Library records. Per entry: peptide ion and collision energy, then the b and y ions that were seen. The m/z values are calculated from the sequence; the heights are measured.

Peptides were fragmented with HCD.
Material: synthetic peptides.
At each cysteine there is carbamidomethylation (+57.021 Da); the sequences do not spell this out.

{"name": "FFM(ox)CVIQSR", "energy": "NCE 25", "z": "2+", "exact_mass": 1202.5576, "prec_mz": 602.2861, "msms": {"175.119": [6, "y1"], "262.151": [28, "y2"], "295.144": [31, "b2"], "390.210": [46, "y3"], "442.180": [30, "b3"], "455.218": [100, "y7²⁺"], "503.294": [68, "y4"], "528.752": [55, "y8²⁺"], "701.279": [18, "b5"], "762.393": [93, "y6"], "814.363": [10, "b6"], "909.428": [87, "y7"], "942.421": [6, "b7"], "1029.453": [1, "b8"], "1056.496": [5, "y8"]}}

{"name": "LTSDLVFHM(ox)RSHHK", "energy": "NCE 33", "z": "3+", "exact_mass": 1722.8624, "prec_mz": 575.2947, "msms": {"147.113": [14, "y1"], "215.139": [36, "b2"], "284.172": [21, "y2"], "406.203": [2, "y6²⁺"], "417.198": [8, "b4"], "421.231": [3, "y3"], "474.733": [6, "y7²⁺"], "508.263": [5, "y4"], "548.267": [20, "y8²⁺"], "597.801": [16, "y9²⁺"], "654.343": [26, "y10²⁺"], "664.364": [5, "y5"], "711.857": [17, "y11²⁺"], "755.373": [100, "y12²⁺"], "789.386": [3, "b13²⁺"], "805.896": [67, "y13²⁺"], "811.399": [10, "y6"], "948.458": [7, "y7"], "1095.526": [7, "y8"]}}

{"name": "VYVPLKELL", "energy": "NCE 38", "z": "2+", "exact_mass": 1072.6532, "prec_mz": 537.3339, "msms": {"132.102": [13, "y1"], "245.186": [3, "y2"], "263.139": [100, "b2"], "356.734": [19, "y6²⁺"], "362.207": [2, "b3"], "374.229": [1, "y3"], "459.260": [1, "b4"], "502.324": [26, "y4"], "615.408": [7, "y5"], "712.460": [29, "y6"], "811.529": [6, "y7"], "829.482": [1, "b7"]}}

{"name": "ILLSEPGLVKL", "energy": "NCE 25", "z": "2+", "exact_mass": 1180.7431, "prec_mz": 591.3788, "msms": {"132.102": [1, "y1"], "227.175": [89, "b2"], "260.197": [17, "y2"], "313.715": [1, "y6²⁺"], "340.259": [14, "b3"], "359.265": [4, "y3"], "378.237": [1, "y7²⁺"], "421.753": [1, "y8²⁺"], "427.292": [4, "b4"], "472.349": [1, "y4"], "478.295": [15, "y9²⁺"], "525.832": [3, "b10²⁺"], "529.371": [1, "y5"], "534.837": [7, "y10²⁺"], "556.334": [6, "b5"], "626.424": [35, "y6"], "710.408": [1, "b7"], "755.466": [9, "y7"], "823.492": [2, "b8"], "842.498": [49, "y8"], "922.561": [6, "b9"], "955.582": [100, "y9"], "1050.656": [1, "b10"], "1068.666": [12, "y10"]}}

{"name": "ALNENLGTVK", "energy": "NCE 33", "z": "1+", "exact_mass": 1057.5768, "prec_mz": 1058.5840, "msms": {"147.113": [15, "y1"], "185.128": [12, "b2"], "246.181": [14, "y2"], "299.171": [31, "b3"], "347.229": [23, "y3"], "404.250": [100, "y4"], "428.214": [26, "b4"], "517.334": [67, "y5"], "542.257": [43, "b5"], "631.377": [49, "y6"], "655.341": [48, "b6"], "712.362": [11, "b7"], "760.420": [17, "y7"], "813.410": [10, "b8"], "874.463": [24, "y8"], "912.479": [7, "b9"], "987.547": [7, "y9"]}}

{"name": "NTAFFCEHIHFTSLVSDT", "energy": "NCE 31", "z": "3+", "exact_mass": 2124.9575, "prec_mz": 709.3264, "msms": {"120.066": [77, "y1"], "216.098": [100, "b2"], "235.092": [41, "y2"], "287.135": [29, "b3"], "322.124": [19, "y3"], "434.203": [13, "b4"], "629.277": [11, "b10²⁺"], "693.338": [2, "y12²⁺"], "702.811": [8, "b11²⁺"], "753.335": [10, "b12²⁺"], "796.851": [31, "b13²⁺"], "853.393": [15, "b14²⁺"], "902.927": [9, "b15²⁺"], "1120.488": [4, "b9"]}}

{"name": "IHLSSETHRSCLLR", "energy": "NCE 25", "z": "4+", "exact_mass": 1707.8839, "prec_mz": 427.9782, "msms": {"175.119": [15, "y1"], "251.150": [75, "b2"], "288.203": [9, "y2"], "314.508": [11, "y7³⁺"], "348.191": [54, "y8³⁺"], "364.234": [16, "b3"], "391.205": [5, "y9³⁺"], "401.287": [5, "y3"], "402.729": [12, "y6²⁺"], "420.216": [14, "y10³⁺"], "449.226": [31, "y11³⁺"], "451.266": [7, "b4"], "471.259": [69, "y7²⁺"], "486.921": [80, "y12³⁺"], "521.782": [64, "y8²⁺"], "532.607": [100, "y13³⁺"], "538.298": [6, "b5"], "586.304": [14, "y9²⁺"], "629.820": [50, "y10²⁺"], "648.350": [3, "y5"], "667.341": [13, "b6"], "673.336": [100, "y11²⁺"], "729.878": [13, "y12²⁺"]}}

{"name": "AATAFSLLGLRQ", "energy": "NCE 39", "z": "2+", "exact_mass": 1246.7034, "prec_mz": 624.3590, "msms": {"143.081": [56, "b2"], "147.076": [16, "y1"], "244.129": [75, "b3"], "303.178": [29, "y2"], "315.166": [14, "b4"], "350.229": [1, "y6²⁺"], "416.262": [12, "y3"], "462.235": [3, "b5"], "473.283": [100, "y4"], "549.267": [1, "b6"], "551.324": [1, "b11²⁺"], "586.367": [61, "y5"], "662.351": [1, "b7"], "699.451": [33, "y6"], "786.483": [87, "y7"], "933.552": [69, "y8"], "1004.589": [27, "y9"], "1101.641": [1, "b11"], "1105.636": [11, "y10"], "1176.674": [1, "y11"]}}

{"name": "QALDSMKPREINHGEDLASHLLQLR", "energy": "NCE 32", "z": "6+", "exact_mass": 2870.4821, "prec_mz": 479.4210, "msms": {"175.119": [15, "y1"], "200.103": [2, "b2"], "288.203": [10, "y2"], "321.719": [3, "y5²⁺"], "390.248": [23, "y6²⁺"], "416.262": [40, "y3"], "433.764": [15, "y7²⁺"], "469.283": [17, "y8²⁺"], "496.935": [6, "y13³⁺"], "525.825": [11, "y9²⁺"], "529.346": [100, "y4"], "583.338": [13, "y10²⁺"], "642.430": [54, "y5"], "647.859": [6, "y11²⁺"], "676.370": [14, "y12²⁺"], "698.341": [7, "b19³⁺"], "700.043": [11, "y18³⁺"], "742.742": [5, "y19³⁺"], "744.900": [3, "y13²⁺"], "779.489": [10, "y6"], "866.521": [10, "y7"], "937.558": [5, "y8"]}}

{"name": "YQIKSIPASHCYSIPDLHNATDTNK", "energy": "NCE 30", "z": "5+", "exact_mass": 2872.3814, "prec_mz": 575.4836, "msms": {"147.113": [10, "y1"], "261.156": [7, "y2"], "292.129": [46, "b2"], "310.674": [2, "b5²⁺"], "362.203": [16, "y3"], "367.216": [2, "b6²⁺"], "405.213": [11, "b3"], "409.198": [17, "y11³⁺"], "450.712": [25, "y8²⁺"], "477.230": [3, "y4"], "507.254": [39, "y9²⁺"], "533.308": [5, "b4"], "563.306": [2, "b10²⁺"], "578.278": [9, "y5"], "613.294": [100, "y11²⁺"], "620.340": [21, "b5"], "629.288": [9, "y16³⁺"], "643.322": [10, "b11²⁺"], "649.315": [13, "y6"], "658.299": [12, "y17³⁺"], "669.836": [6, "y12²⁺"], "681.978": [6, "y18³⁺"], "713.352": [3, "y13²⁺"], "714.329": [58, "y19³⁺"], "724.853": [9, "b12²⁺"], "733.424": [11, "b6"], "763.358": [36, "y7"], "768.369": [21, "b13²⁺"], "794.884": [7, "y14²⁺"], "900.417": [14, "y8"], "1013.501": [2, "y9"], "1225.581": [11, "y11"]}}

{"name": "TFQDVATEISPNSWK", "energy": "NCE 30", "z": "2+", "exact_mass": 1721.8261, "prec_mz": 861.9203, "msms": {"147.113": [5, "y1"], "249.123": [21, "b2"], "333.192": [5, "y2"], "377.182": [12, "b3"], "420.224": [7, "y3"], "492.209": [35, "b4"], "534.267": [3, "y4"], "591.277": [13, "b5"], "631.320": [54, "y5"], "662.314": [7, "b6"], "718.352": [63, "y6"], "737.862": [1, "y13²⁺"], "763.362": [3, "b7"], "831.436": [35, "y7"], "892.405": [2, "b8"], "960.479": [28, "y8"], "1005.489": [1, "b9"], "1061.526": [63, "y9"], "1092.521": [1, "b10"], "1132.563": [100, "y10"], "1231.632": [19, "y11"], "1346.659": [28, "y12"], "1474.717": [6, "y13"]}}

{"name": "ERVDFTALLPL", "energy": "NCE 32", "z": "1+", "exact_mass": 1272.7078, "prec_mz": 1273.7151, "msms": {"286.151": [8, "b2"], "500.246": [100, "b4"], "647.315": [16, "b5"], "819.400": [18, "b7"], "932.484": [48, "b8"], "1045.568": [60, "b9"], "1142.620": [11, "b10"], "1144.672": [32, "y10"]}}